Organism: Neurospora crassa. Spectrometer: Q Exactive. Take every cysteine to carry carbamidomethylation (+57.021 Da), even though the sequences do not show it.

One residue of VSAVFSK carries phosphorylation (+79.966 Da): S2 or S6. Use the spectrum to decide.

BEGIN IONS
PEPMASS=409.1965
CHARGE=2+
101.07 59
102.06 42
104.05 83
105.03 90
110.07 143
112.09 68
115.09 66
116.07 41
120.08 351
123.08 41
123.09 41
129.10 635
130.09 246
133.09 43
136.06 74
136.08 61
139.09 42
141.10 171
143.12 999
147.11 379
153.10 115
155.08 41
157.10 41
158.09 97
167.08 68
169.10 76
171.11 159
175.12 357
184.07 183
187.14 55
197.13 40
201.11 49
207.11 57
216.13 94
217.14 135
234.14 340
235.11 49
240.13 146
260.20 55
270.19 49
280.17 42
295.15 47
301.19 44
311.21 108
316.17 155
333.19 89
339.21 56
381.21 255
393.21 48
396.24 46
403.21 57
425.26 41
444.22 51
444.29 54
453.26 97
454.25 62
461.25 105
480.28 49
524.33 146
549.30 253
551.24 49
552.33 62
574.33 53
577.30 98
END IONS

The modification is placed on S2, which gives VS(ph)AVFSK. y2+ at 234.14, y3+ at 381.21 and y4+ at 480.28 will fit S2 but will not fit S6.

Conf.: firm, 99%
Matched peaks: 129.10 = y1-H2O+, 147.11 = y1+, 120.08 = imm(F), 234.14 = y2+, 381.21 = y3+, 130.09 = y1-NH3+, 240.13 = b3-H3PO4+, 216.13 = y2-H2O+, 169.10 = b2-H3PO4+, 339.21 = b4-H3PO4+, 480.28 = y4+